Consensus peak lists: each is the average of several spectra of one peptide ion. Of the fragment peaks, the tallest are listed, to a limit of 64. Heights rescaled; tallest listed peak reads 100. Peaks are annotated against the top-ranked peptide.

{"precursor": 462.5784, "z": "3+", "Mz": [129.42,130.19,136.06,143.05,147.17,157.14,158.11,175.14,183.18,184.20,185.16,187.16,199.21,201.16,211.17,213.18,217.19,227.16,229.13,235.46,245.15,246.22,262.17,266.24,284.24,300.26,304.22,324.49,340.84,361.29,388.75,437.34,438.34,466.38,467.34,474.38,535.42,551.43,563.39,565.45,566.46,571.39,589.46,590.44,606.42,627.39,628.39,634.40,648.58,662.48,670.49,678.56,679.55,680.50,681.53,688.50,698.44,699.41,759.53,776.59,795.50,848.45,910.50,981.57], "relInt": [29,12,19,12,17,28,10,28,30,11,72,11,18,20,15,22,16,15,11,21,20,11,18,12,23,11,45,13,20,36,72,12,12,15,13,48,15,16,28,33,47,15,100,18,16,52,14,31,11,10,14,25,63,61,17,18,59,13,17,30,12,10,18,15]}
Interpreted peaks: 175.14 -> y1+, 262.17 -> y2+, 361.29 -> y3+, 474.38 -> y4+, 589.46 -> y5+, 688.50 -> y6+, 759.53 -> y7+, 304.22 -> b2+, 201.16 -> b3++, 627.39 -> b5+, 698.44 -> b6+, 157.14 -> y1-H2O+, 245.15 -> y2-NH3+, 571.39 -> y5-H2O+, 340.84 -> b6-H2O++, 606.42 -> b11++ or y11-H2O++, 590.44 -> y5+ M+1, 628.39 -> b5+ M+1, 699.41 -> b6+ M+1
Proposed sequence: RM(+15.99)PPEAVDLVSR
Certainty: 99%
Modified residues: oxidation on M2
Monoisotopic mass: 1384.7133 Da
Backbone bonds with an ion: 9 of 11
Residues whose order the peaks leave open: R1-M2, P4-E5

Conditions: The origin of the sample is Zea mays. Fragmentation | HCD. Expect fragment mass errors of up to 0.5 m/z.